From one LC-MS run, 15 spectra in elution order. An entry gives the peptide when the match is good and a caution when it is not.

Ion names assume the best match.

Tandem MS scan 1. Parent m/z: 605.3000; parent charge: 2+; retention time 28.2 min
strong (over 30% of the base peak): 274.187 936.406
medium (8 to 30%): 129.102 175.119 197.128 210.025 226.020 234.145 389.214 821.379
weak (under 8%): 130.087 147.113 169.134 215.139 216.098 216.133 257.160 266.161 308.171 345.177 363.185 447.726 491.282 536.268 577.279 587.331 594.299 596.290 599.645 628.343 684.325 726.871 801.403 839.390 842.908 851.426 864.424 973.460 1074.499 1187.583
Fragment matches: y1-H2O at 129.102, b2-H2O at 197.128, y2 at 234.145, y3-H2O at 345.177, b2 at 215.139, y1 at 147.113, y3 at 363.185, parent-NH3++ at 596.290, y1-NH3 at 130.087, y2-H2O at 216.133
What it could be: {"TLLEQNM(+15.99)ESK at M+1": "moderate"}

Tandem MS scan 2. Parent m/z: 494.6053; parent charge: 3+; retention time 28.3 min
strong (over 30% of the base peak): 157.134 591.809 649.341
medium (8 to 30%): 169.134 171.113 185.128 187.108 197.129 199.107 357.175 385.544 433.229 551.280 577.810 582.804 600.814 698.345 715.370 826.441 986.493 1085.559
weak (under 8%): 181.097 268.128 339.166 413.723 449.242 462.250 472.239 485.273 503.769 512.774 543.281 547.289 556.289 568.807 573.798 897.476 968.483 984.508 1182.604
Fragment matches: a2 at 157.134, y12++ at 649.341, y11-H2O++ at 591.809, internal-PV-CO at 169.134, b2 at 185.128, y11++ at 600.814, b8-NH3++ at 433.229, internal-PV at 197.129, internal-PVSREE at 698.345, y10++ at 551.280, y2 at 187.108, internal-PT-CO at 171.113, y4-H2O at 357.175, internal-PT at 199.107, y5 at 472.239, y11-H2O at 1182.604, internal-PT-H2O at 181.097
What it could be: {"AIPVSREEKPTSAP": "strong"}
Mods: none
Monoisotopic mass: 1480.7886 Da
Error: +3.7 ppm
Bonds covered: 5 of 13
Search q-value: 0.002
Species: Homo sapiens
Peptide ends: one end was not made by the enzyme

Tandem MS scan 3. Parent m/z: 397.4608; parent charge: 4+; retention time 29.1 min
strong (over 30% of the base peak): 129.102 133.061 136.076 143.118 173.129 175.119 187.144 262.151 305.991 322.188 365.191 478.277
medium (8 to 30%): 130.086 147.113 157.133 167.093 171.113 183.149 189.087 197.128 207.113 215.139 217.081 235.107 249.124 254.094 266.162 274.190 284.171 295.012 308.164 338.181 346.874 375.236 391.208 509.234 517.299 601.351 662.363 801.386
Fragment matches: y1-H2O at 129.102, y3++ at 207.113, y1-NH3 at 130.086, y1 at 147.113, b3 at 391.208, b2 at 235.107, b5 at 601.351, y2-H2O at 266.162, y2 at 284.171
What it could be: {"SFRPIKMDAQEHK": "strong"}
Mods: none
Monoisotopic mass: 1585.8035 Da
Error: +6.7 ppm
Bonds covered: 6 of 12
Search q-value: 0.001
Species: Homo sapiens
Peptide ends: one end was not made by the enzyme

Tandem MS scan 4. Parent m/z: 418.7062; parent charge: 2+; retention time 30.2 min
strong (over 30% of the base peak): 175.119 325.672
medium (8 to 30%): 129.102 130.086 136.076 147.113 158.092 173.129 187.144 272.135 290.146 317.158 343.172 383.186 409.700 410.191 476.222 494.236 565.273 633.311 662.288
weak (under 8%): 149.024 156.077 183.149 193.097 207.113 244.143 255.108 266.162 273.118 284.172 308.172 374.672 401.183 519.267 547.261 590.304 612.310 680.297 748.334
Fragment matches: y5++ at 325.672, y1 at 175.119, b6 at 662.288, y4 at 494.236, y6++ at 383.186, y2 at 290.146, y1-NH3 at 158.092, parent-NH3++ at 410.191, y4-H2O at 476.222, y5-NH3++ at 317.158, y2-H2O at 272.135, y5-NH3 at 633.311, parent-H2O++ at 409.700, b3 at 343.172, y6-NH3++ at 374.672, y6-NH3 at 748.334, b5 at 547.261, a5 at 519.267, y2-NH3 at 273.118
What it could be: {"ADRGFDR": "very strong"}
Mods: none
Monoisotopic mass: 835.3937 Da
Error: +5.0 ppm
Bonds covered: 5 of 6
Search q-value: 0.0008
Species: Homo sapiens
Peptide ends: one end was not made by the enzyme

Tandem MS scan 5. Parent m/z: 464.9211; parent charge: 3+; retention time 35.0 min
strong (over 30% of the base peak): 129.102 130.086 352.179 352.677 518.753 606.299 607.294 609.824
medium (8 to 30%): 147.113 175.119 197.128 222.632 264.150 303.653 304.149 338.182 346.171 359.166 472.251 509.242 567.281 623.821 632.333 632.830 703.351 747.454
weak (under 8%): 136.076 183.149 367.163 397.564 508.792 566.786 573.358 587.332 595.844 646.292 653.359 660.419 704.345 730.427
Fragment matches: -
What it could be: unassigned

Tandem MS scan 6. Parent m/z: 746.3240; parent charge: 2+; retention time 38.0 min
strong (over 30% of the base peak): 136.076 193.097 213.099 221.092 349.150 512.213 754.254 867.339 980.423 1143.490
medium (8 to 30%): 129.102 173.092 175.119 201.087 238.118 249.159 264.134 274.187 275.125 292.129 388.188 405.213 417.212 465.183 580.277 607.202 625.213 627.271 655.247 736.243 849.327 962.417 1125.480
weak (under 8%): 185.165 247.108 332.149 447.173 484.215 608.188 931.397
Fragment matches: b3 at 349.150, a2 at 193.097, y7 at 867.339, imm(Y) at 136.076, b2 at 221.092, y2 at 213.099, y8 at 980.423, y9 at 1143.490, y6 at 754.254, b4 at 512.213, internal-YQ at 292.129, y5 at 625.213, y7-H2O at 849.327, internal-YQ-CO at 264.134, y6-H2O at 736.243, y4 at 465.183, internal-HH at 275.125, y10-H2O++ at 627.271, y5-H2O at 607.202, internal-QYI at 405.213, y8-H2O at 962.417, y9-H2O at 1125.480, a4 at 484.215, y4-H2O at 447.173
What it could be: {"GYQYILEC(+57.02)DHHG": "very strong"}
Mods: carbamidomethylation on C8
Monoisotopic mass: 1490.6249 Da
Error: +5.8 ppm
Bonds covered: 8 of 11
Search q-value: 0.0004
Species: Homo sapiens
Peptide ends: one end was not made by the enzyme

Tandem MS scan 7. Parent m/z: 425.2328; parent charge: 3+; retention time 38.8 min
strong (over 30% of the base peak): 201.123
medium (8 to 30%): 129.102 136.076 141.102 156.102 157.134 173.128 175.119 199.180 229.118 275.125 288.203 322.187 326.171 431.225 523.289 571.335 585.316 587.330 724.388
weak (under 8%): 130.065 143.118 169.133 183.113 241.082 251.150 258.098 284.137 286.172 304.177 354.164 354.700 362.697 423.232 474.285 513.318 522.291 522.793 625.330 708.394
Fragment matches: a2 at 201.123, y1 at 175.119, y4 at 571.335, internal-AIH at 322.187, y5 at 724.388, y2 at 288.203, b2 at 229.118, y6++ at 431.225, y8++ at 523.289, internal-PW at 284.137, y4++ at 286.172, internal-IH at 251.150, y5++ at 362.697, y3 at 474.285
What it could be: {"DIAIHH(+15.99)PWIR": "weak", "DIAIH(+15.99)HPWIR": "very weak", "DIAIHHP(+15.99)WIR": "very weak"}
Positional isomers that this scan does not fully resolve.

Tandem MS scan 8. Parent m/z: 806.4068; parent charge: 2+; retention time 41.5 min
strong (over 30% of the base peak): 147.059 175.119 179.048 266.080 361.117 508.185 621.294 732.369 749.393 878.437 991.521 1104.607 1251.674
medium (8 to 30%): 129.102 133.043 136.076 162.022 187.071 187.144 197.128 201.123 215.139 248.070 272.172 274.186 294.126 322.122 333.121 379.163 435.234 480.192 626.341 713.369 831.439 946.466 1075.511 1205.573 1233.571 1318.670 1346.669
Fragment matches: -
What it could be: no confident match

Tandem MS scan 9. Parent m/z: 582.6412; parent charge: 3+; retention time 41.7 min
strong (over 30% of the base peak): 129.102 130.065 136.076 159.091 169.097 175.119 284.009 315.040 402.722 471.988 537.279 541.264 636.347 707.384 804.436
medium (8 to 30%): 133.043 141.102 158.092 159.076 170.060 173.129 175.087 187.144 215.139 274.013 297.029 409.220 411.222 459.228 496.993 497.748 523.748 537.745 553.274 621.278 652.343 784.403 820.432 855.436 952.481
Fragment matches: y1 at 175.119, imm(W) at 159.091, y7 at 804.436, y6 at 707.384, y4 at 537.279, y5 at 636.347, y7++ at 402.722, b8 at 855.436, b7 at 784.403, y3 at 409.220, y1-NH3 at 158.092
What it could be: {"KPIDW(+15.99)GAASPAVQSFR": "very weak", "KP(+15.99)IDWGAASPAVQSFR": "very weak"}
Positional isomers that this scan does not fully resolve.

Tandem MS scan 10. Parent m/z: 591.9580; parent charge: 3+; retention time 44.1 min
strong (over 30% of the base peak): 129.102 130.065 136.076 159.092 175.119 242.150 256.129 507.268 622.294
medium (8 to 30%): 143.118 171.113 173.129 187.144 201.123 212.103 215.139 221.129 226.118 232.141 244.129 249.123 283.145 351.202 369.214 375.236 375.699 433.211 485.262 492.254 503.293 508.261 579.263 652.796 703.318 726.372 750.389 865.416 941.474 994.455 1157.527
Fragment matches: -
What it could be: none found

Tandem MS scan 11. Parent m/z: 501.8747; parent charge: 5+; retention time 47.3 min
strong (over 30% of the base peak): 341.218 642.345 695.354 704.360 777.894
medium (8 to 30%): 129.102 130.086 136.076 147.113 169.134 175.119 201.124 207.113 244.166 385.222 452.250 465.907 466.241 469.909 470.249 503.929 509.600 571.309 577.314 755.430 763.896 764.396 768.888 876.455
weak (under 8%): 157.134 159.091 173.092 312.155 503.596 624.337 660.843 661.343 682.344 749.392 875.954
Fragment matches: y3 at 341.218, b12++ at 777.894, b11++ at 704.360, b11-H2O++ at 695.354, y6 at 642.345, y7 at 755.430, y2 at 244.166, b12-H2O++ at 768.888, y1-H2O at 129.102, y5 at 571.309, y1 at 147.113, b11+++ at 469.909, b14++ 13C at 876.455, y1-NH3 at 130.086, y4-H2O at 452.250, b3 at 385.222, b14++ at 875.954, b10++ 13C at 661.343, b10++ at 660.843, internal-AT at 173.092, imm(W) at 159.091
What it could be: {"LRDKQWH(+57.02)LEGSFPVLATEPPK": "very weak", "LRDK(+57.02)QWHLEGSFPVLATEPPK": "very weak", "LRDKQWHLE(+57.02)GSFPVLATEPPK": "very weak"}
Positional isomers that this scan does not fully resolve.

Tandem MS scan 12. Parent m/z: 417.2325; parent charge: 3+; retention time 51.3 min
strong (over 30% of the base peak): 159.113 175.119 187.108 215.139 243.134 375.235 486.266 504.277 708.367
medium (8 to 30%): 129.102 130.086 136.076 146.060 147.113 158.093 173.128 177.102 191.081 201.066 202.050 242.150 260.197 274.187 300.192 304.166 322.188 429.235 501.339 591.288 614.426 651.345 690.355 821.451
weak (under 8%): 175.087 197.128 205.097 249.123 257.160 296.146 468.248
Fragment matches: a2 at 159.113, y4 at 504.277, y3 at 375.235, y1 at 175.119, internal-LE-CO at 215.139, internal-LE at 243.134, b2 at 187.108, y4-H2O at 486.266, y6 at 708.367, y7 at 821.451, internal-GF-CO at 177.102, y2 at 274.187, y5 at 651.345, b3 at 300.192, b4 at 429.235, y6-H2O at 690.355, y1-NH3 at 158.093, y2-NH3 at 257.160, internal-GF at 205.097
What it could be: {"SVLELGFETVR": "very strong"}
Mods: none
Monoisotopic mass: 1248.6714 Da
Error: +3.4 ppm
Bonds covered: 9 of 10
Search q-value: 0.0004
Species: Homo sapiens
Peptide ends: one end was not made by the enzyme

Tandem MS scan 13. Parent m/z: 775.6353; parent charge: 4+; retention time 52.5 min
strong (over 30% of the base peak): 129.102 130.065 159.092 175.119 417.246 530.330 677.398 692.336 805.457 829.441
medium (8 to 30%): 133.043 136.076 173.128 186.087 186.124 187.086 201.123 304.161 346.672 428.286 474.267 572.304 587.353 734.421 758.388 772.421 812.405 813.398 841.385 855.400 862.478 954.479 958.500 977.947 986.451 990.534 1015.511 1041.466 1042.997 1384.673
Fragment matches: imm(W) at 159.092, y5 at 677.398, y4 at 530.330, y3 at 417.246, y6 at 805.457, b8 at 829.441, y1 at 175.119, imm(Y) at 136.076, b9 at 1015.511, y16++ at 986.451, a2 at 173.128, y8 at 990.534, y2 at 304.161, internal-GQ at 186.087, imm(C(cam)) at 133.043, y16-NH3++ at 977.947, b2 at 201.123, y11 at 1384.673, b4 at 428.286, y17++ at 1042.997
What it could be: {"SLKVE(+57.02)SGAWIGYEHTSFC(+57.02)GQQFILER": "weak", "SLK(+57.02)VESGAWIGYEHTSFC(+57.02)GQQFILER": "very weak", "SLKVESGAWIGYEH(+57.02)TSFC(+57.02)GQQFILER": "very weak"}
Positional isomers that this scan does not fully resolve.

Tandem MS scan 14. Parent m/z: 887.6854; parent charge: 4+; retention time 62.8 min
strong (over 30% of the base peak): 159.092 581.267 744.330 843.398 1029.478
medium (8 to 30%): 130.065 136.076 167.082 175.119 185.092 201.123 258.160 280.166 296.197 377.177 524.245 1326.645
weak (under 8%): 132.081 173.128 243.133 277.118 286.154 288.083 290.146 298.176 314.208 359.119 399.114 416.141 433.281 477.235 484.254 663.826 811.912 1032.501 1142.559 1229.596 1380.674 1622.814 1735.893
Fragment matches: y6 at 744.330, imm(W) at 159.092, y5 at 581.267, y7 at 843.398, y8 at 1029.478, y11 at 1326.645, y1 at 175.119, b3-H2O at 296.197, y4 at 524.245, imm(Y) at 136.076, internal-PS-H2O at 167.082, y3 at 377.177, internal-PS at 185.092, b2 at 201.123, internal-WV-CO at 258.160, internal-PSL-H2O at 280.166, internal-PSL at 298.176, b16 at 1735.893, y10 at 1229.596, b15++ at 811.912, internal-FE at 277.118, a2 at 173.128, y11++ at 663.826, internal-SLFE at 477.235, b15 at 1622.814, internal-PSLW at 484.254, y9 at 1142.559, b3 at 314.208, internal-WV at 286.154, internal-IE at 243.133, internal-QGDD at 416.141, b13 at 1380.674, internal-GDD at 288.083, internal-GDDA at 359.119, y2 at 290.146
What it could be: {"ISLFEGANFKGN(+0.98)TIEIQGDDAPSLWVYGFSDR": "weak", "ISLFEGAN(+0.98)FKGNTIEIQGDDAPSLWVYGFSDR": "weak"}
Positional isomers that this scan does not fully resolve.
Species: Homo sapiens

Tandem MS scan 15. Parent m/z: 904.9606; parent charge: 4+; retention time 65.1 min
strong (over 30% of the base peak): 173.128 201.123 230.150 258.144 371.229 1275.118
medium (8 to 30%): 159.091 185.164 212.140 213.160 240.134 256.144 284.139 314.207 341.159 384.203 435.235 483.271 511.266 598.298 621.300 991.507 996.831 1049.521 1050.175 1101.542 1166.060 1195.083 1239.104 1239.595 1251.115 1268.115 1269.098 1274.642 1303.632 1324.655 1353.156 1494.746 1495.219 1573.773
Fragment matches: -
What it could be: unassigned

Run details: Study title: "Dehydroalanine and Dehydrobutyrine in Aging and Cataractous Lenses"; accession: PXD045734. Sample species: Homo sapiens. Sample details: material: lens fiber cells; extract: urea-insoluble fraction; lens region: outer nucleus. Proteins were digested with trypsin. Instrument: Q Exactive, HCD.